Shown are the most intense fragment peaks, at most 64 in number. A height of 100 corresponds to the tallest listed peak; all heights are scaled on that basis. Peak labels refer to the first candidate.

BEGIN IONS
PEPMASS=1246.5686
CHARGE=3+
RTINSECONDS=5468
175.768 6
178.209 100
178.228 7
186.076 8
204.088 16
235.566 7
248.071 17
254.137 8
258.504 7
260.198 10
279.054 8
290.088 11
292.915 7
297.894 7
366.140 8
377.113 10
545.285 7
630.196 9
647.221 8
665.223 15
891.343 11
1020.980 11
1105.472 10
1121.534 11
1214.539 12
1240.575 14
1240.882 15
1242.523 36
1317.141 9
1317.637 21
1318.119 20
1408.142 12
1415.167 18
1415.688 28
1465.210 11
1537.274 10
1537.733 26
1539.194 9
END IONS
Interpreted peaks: 248.071 = b2 | 260.198 = y2 | 377.113 = b3 | 647.221 = b6-H2O | 665.223 = b6 | 891.343 = b8-H2O | 1020.980 = y17^2 | 1105.472 = b10 | 1240.575 = parent-H2O^3 | 1240.882 = parent-NH3^3 | 1242.523 = b11 | 1317.141 = y23^2 | 1317.637 = y23^2 M+1 | 1415.167 = y25^2
Possible identities: {"SC(+57.02)ESNSPFPVHPGTAEC(+57.02)C(+57.02)TTEGLERKLC(+57.02)MAALK": 0.90}
Mods: carbamidomethylation on C2, carbamidomethylation on C17, carbamidomethylation on C18 and carbamidomethylation on C28; Calculated monoisotopic mass: 3736.6776 Da; Share of listed intensity explained: 37%; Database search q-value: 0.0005; Species: Macaca mulatta; Neutral mass: 3736.684 Da; Order not shown by the fragments: S1-C2, S4-S6, P7-F8, P9-V10, P12-E16, C17-A31, L32-K33

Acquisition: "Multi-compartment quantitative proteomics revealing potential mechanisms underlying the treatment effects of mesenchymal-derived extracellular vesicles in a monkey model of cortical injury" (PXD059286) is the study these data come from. In terms of species, the sample is from Macaca mulatta. Enzymatic digestion was performed using trypsin. Run on Orbitrap Fusion Lumos, fragmented with HCD.